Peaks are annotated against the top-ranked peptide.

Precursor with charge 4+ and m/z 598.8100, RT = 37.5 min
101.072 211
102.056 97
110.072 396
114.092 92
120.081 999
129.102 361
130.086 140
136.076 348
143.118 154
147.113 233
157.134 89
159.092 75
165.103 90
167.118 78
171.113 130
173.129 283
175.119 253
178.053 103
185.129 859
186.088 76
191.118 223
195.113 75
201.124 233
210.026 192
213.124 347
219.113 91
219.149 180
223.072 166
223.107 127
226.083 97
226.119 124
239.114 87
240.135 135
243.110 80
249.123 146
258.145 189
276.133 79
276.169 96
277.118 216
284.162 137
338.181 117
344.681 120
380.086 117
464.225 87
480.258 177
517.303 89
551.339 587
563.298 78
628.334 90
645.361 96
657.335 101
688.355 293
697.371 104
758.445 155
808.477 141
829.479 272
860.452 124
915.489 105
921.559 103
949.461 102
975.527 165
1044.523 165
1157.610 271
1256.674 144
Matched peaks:
y1 +R: 175.119
y2 +Y: 338.181
y4 +AA: 480.258
y6 +HA: 688.355
y6++: 344.681
y8 +NL: 915.489
y9 +E: 1044.523
y10 +I: 1157.610
y11 +V: 1256.674
y12++ +H: 697.371
y15++ +PQT: 860.452
b2 +[Acetyl]-AV: 213.124
b3 +A: 284.162
b2-H2O: 195.113
a2: 185.129
int VA-CO: 143.118
int VA: 171.113
int AF-CO: 191.118
int AF: 219.113
int PQ: 226.119
int TH: 239.114
int QN: 243.110
int FQ: 276.133
int PQTH: 464.225
int PQTHV: 563.298
imm Q: 101.072
imm E: 102.056
imm H: 110.072
imm F: 120.081
imm Y: 136.076
Peptide: [Acetyl]-AVAFQNPQTHVIENLHAAAYR
Match probability: 99%
Elemental formula: C107H162N32O31; Theoretical neutral mass: 2391.2084 Da; Precursor error: +1.1 ppm; Share of listed intensity explained: 54%; Bond coverage: 12 of 20; Source protein: Cytochrome b-c1 complex subunit 2, mitochondrial (UQCRC2, P22695); Measured neutral mass: 2391.211 Da

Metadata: Taxonomy: Homo sapiens. Recorded for this sample: material: ejaculated spermatozoa. The enzyme used for digestion was trypsin. Fragmentation was done with HCD.